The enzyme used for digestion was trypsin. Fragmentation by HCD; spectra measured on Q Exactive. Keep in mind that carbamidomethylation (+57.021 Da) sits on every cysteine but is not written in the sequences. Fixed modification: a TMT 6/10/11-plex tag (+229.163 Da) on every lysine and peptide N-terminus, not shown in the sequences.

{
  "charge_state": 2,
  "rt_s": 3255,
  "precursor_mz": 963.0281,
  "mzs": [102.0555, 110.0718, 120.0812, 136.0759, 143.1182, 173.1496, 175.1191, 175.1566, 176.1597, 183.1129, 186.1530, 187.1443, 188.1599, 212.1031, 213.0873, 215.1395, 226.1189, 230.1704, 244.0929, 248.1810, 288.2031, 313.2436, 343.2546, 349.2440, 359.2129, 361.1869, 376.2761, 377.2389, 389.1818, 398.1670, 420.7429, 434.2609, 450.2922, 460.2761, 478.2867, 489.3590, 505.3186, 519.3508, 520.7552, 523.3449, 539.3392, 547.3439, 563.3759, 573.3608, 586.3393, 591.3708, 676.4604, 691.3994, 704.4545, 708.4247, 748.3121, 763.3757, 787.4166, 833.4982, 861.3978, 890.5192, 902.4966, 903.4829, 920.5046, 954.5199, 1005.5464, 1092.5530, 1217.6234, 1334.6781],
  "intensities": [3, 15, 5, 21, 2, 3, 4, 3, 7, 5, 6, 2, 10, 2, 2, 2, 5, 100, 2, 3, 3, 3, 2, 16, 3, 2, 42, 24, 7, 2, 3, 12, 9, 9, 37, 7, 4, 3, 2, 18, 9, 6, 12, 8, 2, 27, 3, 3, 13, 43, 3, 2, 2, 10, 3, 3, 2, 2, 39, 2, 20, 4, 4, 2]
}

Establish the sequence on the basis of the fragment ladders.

The precursor ion (m/z 963.0281, charge 2+) has a neutral mass of 1924.042 Da.

Start at 19.018 (water plus a proton) and follow the y series from the C-terminus:
y1 376.2761: +357.2583 = K(+229.16)
y2 523.3449: +147.0688 = F
y4 708.4247: +185.0798 = a gap (could be A + N, or G + Q, in either order)
y6 920.5046: +212.0799 = a gap (could be D + P, in either order)
y8 1092.5530: +172.0484 = a gap (could be D + G, in either order)
y10 1334.6781: +242.1251 = a gap (could be E + L/I, in either order)
From the last y ion to the intact peptide (MH+): 590.37 = an unread stretch

b series, reading in from the N-terminus, initial value a proton (1.007):
b1 377.2389: +376.2316 = F with the terminal +229.16
b2 478.2867: +101.0478 = T
b3 591.3708: +113.0841 = L/I
b4 704.4545: +113.0837 = L/I
b5 833.4982: +129.0437 = E
b6 890.5192: +57.0210 = G
b7 1005.5464: +115.0272 = D
b9 1217.6234: +212.0770 = a gap (could be D + P, in either order)

The steps fix FTLLEGD[212.0770 Da][185.0798 Da]FK, where a mass stands for residues that they leave open. Leu and Ile weigh the same, so both are written L.

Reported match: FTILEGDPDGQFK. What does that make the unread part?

PD accounts for the 212.0770 gap (calc. 212.080).
GQ accounts for the 185.0798 gap (calc. 185.080).
The whole peptide comes to 1924.035 Da, against 1924.042 measured.

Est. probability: 0.99
Peak assignments:
- E immonium, 102.0555
- F immonium, 120.0812
- internal-TI-CO, 187.1443
- internal-DP, 213.0873
- internal-TI, 215.1395
- cleaved tag, 230.1704
- a1, 349.2440
- y1, 376.2761
- b1, 377.2389
- internal-PDGQ, 398.1670
- a2, 450.2922
- b2-H2O, 460.2761
- b2, 478.2867
- y2, 523.3449
- a3, 563.3759
- b3-H2O, 573.3608
- b3, 591.3708
- a4, 676.4604
- y4-NH3, 691.3994
- b4, 704.4545
- y4, 708.4247
- b5, 833.4982
- b6, 890.5192
- y6-H2O, 902.4966
- y6-NH3, 903.4829
- y6, 920.5046
- precursor-NH3++, 954.5199
- b7, 1005.5464
- y8, 1092.5530
- b9, 1217.6234
- y10, 1334.6781